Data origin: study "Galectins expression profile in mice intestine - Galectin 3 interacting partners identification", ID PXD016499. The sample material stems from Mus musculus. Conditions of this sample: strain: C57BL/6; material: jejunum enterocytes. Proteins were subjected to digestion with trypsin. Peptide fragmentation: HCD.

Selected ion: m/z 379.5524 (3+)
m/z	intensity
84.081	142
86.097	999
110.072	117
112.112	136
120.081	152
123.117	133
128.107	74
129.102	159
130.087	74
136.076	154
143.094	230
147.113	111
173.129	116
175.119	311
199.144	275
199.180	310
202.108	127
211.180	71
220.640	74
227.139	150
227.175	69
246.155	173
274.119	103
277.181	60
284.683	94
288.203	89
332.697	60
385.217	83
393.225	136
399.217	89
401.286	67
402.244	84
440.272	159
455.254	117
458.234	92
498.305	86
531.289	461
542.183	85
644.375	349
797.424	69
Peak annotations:
147.11,y1 +K
440.27,y3 +HR
220.64,y3(2+)
277.18,y4(2+) +L
797.42,y6 +DE
399.22,y6(2+)
227.14,b2 +(+26)-LS
455.25,b4 +LD
129.10,y1-H2O
130.09,y1-NH3
332.70,y5-H2O(2+)
112.11,a1
199.14,a2
84.08,imm(K-NH3)
86.10,imm(L/I)
110.07,imm(H)
Sequence: (+26)-LSLDELHRK
Confidence in the match: 85%
Other candidates: other [15%]
PTMs: an acetaldehyde adduct on the N-terminus
Calculated mass: 1135.6350 Da
Share of listed intensity explained: 43%
Bonds covered: 6 of 8
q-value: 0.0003
From protein: Sodium/potassium-transporting ATPase subunit alpha-1 (Atp1a1, Q8VDN2)
Location: 46-54
Organism: Mus musculus
Neutral mass: 1135.635 Da
Stretches of unproven order: L1-S2, H7-R8